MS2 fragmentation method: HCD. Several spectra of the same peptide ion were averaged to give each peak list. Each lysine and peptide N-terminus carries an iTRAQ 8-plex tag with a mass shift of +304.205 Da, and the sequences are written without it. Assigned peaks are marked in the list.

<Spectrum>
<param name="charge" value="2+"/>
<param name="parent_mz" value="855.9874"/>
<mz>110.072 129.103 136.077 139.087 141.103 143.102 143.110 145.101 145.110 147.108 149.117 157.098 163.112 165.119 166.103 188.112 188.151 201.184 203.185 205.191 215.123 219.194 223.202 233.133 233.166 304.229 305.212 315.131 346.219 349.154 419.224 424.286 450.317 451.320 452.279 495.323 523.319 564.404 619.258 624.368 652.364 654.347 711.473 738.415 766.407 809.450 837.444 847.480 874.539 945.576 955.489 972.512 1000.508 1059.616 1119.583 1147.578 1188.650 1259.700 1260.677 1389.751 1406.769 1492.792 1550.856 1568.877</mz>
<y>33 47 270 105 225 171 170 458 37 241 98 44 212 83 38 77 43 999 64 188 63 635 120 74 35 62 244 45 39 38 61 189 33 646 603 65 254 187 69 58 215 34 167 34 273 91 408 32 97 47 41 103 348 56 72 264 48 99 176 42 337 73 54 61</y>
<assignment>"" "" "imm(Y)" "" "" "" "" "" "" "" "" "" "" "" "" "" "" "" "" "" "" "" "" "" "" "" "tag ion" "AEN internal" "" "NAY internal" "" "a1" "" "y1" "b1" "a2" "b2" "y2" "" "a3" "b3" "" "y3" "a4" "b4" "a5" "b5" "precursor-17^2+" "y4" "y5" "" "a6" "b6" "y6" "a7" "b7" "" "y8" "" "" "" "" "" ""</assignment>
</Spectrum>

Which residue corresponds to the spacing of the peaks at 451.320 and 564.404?
The residue mass of leucine or isoleucine (L/I) is 113.084, which matches the gap of 113.084.

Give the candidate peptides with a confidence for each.
FAENAYFIK (99%)